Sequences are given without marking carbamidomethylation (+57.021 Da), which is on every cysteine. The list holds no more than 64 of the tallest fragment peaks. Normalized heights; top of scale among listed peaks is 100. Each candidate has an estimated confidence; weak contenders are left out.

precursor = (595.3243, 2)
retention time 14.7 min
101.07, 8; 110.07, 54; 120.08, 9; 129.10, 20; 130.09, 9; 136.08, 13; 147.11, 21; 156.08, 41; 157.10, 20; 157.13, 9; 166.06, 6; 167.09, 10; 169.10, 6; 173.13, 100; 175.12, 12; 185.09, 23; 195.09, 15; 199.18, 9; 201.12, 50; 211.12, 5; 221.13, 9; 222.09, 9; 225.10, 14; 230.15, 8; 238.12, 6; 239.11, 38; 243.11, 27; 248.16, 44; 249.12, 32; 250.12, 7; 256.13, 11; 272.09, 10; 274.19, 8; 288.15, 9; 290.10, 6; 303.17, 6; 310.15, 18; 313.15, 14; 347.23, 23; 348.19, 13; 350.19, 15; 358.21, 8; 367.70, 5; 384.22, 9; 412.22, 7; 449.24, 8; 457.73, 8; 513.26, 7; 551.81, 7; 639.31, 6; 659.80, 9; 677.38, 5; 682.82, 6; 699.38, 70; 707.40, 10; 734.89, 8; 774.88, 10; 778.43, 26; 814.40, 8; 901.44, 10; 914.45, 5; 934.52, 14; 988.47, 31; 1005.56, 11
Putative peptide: SPAGVAITSTGTK
Match probability: 0.99
Close rivals: -
Molecular formula: C50H88N14O19 | Matched intensity: 25% | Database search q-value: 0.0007 | Order taken from the database: I7-G11
Fragment assignments: y1 at 147.11, y2 at 248.16, y7 at 707.40, y8 at 778.43, y10 at 934.52, y11 at 1005.56, y12 2+ at 551.81, b2 at 185.09, b3 at 256.13, b4 at 313.15, b5 at 412.22, y1-H2O at 129.10, y1-NH3 at 130.09, y2-H2O at 230.15, y3-NH3 at 288.15, b3-H2O at 238.12, a2 at 157.10, a5 at 384.22

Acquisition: The sample was prepared from Arabidopsis thaliana. Experimental condition: material: anthers; time: flower stage 12-15; genotype: QQS overexpression (35S:QQS-Flag); extract: anti-FLAG immunoprecipitation. The protease here was trypsin. Spectra were acquired by HCD fragmentation; the instrument was LTQ.